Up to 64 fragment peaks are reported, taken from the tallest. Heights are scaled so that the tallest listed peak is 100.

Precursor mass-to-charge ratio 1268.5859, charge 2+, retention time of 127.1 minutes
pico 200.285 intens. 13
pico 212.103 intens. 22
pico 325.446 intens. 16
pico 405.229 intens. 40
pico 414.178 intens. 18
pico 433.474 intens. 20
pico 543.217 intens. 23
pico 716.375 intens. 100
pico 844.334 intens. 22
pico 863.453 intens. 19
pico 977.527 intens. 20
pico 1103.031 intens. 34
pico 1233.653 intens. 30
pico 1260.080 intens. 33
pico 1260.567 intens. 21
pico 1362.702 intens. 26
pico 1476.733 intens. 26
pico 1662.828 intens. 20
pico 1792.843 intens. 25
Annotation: int. PN = 212.103, y3 = 405.229, int. MAPN = 414.178, b5 = 543.217, y6 = 716.375, y7 = 863.453, y18^2 = 1103.031, y10 = 1233.653, precursor-NH3^2 = 1260.080, y12 = 1476.733, y13 = 1662.828
Interpretation: EMAPNMAEWDQKELFPVDVMR - 90%
Modifications: none
Matched intensity: 69%
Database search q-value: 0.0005
Source protein: Isobutyryl-CoA dehydrogenase, mitochondrial (ACAD8, Q9UKU7)
Residues: 59-79
Taxon: Homo sapiens
Order not shown by the fragments: E1-A3, P4-N5, M6-E8, D10-Q11, K12-L14, P16-D18, V19-R21

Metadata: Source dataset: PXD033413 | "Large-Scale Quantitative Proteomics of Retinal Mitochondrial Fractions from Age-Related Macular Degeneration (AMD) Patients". Sampled organism(s): Homo sapiens. Cleaved with trypsin. Note that the instrument was Orbitrap Fusion Lumos.